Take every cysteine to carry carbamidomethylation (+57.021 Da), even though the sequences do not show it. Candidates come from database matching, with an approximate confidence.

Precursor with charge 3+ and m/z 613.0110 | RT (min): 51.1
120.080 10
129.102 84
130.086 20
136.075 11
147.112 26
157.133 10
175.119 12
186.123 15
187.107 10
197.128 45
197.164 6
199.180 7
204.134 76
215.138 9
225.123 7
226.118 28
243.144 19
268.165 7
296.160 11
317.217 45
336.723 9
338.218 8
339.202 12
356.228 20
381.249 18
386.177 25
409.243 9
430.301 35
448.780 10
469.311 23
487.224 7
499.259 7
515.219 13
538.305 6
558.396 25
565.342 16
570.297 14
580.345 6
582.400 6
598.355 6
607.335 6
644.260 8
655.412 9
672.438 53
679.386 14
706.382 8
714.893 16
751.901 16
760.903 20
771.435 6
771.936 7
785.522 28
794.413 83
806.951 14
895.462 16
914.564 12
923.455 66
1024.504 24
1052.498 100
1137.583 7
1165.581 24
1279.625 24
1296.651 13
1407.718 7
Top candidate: [Gln->pyro-Glu]-QLAIRNDEELNKLLGK, 0.99
Modifications: cyclisation to pyroglutamate on the N-terminus | Chemical formula: C80H137N23O26 | Theoretical neutral mass: 1836.0105 Da | Matched intensity: 87% | Stretches of unproven order: Q1-L2
Fragment annotation:
m/z 129.102: y1-H2O+
m/z 130.086: y1-NH3+
m/z 147.112: y1+
m/z 186.123: y2-H2O+
m/z 187.107: y2-NH3+
m/z 197.128: a2+
m/z 204.134: y2+
m/z 225.123: b2+
m/z 243.144: int NK
m/z 268.165: a3+
m/z 296.160: b3+
m/z 317.217: y3+
m/z 336.723: y6++
m/z 356.228: int LNK
m/z 381.249: a4+
m/z 386.177: int RND
m/z 409.243: b4+
m/z 430.301: y4+
m/z 448.780: y8-H2O++
m/z 469.311: int LNKL
m/z 499.259: int IRND
m/z 515.219: int RNDE
m/z 538.305: y14+++
m/z 558.396: y5+
m/z 565.342: b5+
m/z 607.335: p-NH3+++
m/z 655.412: y6-NH3+
m/z 672.438: y6+
m/z 679.386: b6+
m/z 706.382: y12-NH3++
m/z 714.893: y12++
m/z 751.901: b13-H2O++
m/z 760.903: b13++
m/z 771.435: y13++
m/z 771.936: y13++ isotope
m/z 785.522: y7+
m/z 794.413: b7+
m/z 806.951: y14++
m/z 895.462: a8+
m/z 914.564: y8+
m/z 923.455: b8+
m/z 1024.504: a9+
m/z 1052.498: b9+
m/z 1137.583: a10+
m/z 1165.581: b10+
m/z 1279.625: b11+
m/z 1407.718: b12+

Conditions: organism=Homo sapiens. The sample: clinical group: histologically normal; time: fetal; material: testis; extract: basic reversed-phase peptide fractionation; method: basic reversed-phase fractionation, LTQ Orbitrap Elite; fraction: 10. Precursor fragmentation: HCD.